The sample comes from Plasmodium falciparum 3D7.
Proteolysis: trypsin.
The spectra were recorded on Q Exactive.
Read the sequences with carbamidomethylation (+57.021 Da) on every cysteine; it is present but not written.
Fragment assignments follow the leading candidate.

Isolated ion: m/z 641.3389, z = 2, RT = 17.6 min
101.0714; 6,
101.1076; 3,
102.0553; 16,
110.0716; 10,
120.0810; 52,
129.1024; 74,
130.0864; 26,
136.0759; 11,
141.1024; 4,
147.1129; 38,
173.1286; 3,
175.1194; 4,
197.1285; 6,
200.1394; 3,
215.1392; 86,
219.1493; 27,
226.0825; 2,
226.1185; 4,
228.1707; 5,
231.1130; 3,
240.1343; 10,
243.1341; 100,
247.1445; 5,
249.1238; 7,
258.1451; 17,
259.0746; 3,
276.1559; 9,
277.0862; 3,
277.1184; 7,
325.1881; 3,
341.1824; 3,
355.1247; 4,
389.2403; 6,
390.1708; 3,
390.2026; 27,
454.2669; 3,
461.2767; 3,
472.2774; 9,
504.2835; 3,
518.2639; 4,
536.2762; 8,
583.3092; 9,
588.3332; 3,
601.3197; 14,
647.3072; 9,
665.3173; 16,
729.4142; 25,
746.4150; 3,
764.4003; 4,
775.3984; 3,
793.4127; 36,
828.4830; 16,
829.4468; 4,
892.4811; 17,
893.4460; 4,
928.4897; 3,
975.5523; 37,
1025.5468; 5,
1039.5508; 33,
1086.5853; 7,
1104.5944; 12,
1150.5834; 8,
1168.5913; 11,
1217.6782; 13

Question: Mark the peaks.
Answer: 147.11 is y1 +K, 276.16 is y2 +E, 389.24 is y3 +L, 536.28 is y4 +M(ox), 665.32 is y5 +E, 793.41 is y6 +K, 892.48 is y7 +V, 1039.55 is y8 +F, 1168.59 is y9 +E, 243.13 is b2 +LE, 390.20 is b3 +F, 746.42 is b6 +VKE, 893.45 is b7 +M(ox), 129.10 is y1-18, 130.09 is y1-17, 258.15 is y2-18, 472.28 is y4-64, 518.26 is y4-18, 601.32 is y5-64, 647.31 is y5-18, 729.41 is y6-64, 775.40 is y6-18, 828.48 is y7-64, 975.55 is y8-64, 1104.59 is y9-64, 1150.58 is y9-18, 829.45 is b7-64, 215.14 is a2, 219.15 is internal-FV-28, 228.17 is internal-VK, 247.14 is internal-FV, 249.12 is internal-EF-28, 259.07 is internal-EM(ox)-18, 277.09 is internal-EM(ox), 277.12 is internal-EF, 390.17 is internal-EM(ox)L, 504.28 is internal-EFVK, 101.11 is Imm-K, 102.06 is Imm-E, 120.08 is Imm-F

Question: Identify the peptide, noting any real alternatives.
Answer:
1) LEFVKEM(ox)LEK (almost certain, 99%)